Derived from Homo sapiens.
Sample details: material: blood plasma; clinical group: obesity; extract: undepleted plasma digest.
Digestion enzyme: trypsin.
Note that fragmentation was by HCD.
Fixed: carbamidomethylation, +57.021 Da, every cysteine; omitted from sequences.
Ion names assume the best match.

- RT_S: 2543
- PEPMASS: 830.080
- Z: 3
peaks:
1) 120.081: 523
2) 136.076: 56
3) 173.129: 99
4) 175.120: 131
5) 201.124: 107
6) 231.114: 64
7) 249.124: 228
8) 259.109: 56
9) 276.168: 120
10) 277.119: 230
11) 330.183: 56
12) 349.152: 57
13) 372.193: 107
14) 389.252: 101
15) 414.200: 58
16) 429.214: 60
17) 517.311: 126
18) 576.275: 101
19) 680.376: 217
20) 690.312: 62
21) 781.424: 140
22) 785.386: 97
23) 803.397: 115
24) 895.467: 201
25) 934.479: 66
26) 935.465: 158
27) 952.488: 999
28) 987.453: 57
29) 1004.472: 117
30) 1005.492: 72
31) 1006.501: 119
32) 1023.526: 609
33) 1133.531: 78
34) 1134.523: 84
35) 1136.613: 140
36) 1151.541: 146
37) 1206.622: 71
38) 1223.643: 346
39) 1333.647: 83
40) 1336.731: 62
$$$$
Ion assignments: y1 +R = 175.12 | y2 +T = 276.17 | y3 +L = 389.25 | y4 +Q = 517.31 | y5 +Y = 680.38 | y6 +T = 781.42 | y7 +N = 895.47 | y8 +G = 952.49 | y9 +A = 1023.53 | y10 +L = 1136.61 | y11 +S = 1223.64 | y12 +L = 1336.73 | b2 +EF = 277.12 | b5 +LGE = 576.28 | b6 +N = 690.31 | b7 +I = 803.40 | b9 +SN = 1004.47 | b10 +F = 1151.54 | y8-H2O = 934.48 | y8-NH3 = 935.47 | y9-NH3 = 1006.50 | y11-NH3 = 1206.62 | b2-H2O = 259.11 | b3-H2O = 372.19 | b4-H2O = 429.21 | b7-H2O = 785.39 | b9-NH3 = 987.45 | b10-H2O = 1133.53 | b10-NH3 = 1134.52 | b12-H2O = 1333.65 | a2 = 249.12 | internal IS-CO = 173.13 | internal IS = 201.12 | internal SNF = 349.15 | internal LGEN = 414.20 | Imm-F = 120.08 | Imm-Y = 136.08
Likeliest peptide: EFLGENISNFLSLAGNTYQLTR picked at isotope +1 (90%)
Mods: none
Elemental formula: C111H171N29O36
From protein: Apolipoprotein L1 (APOL1, O14791)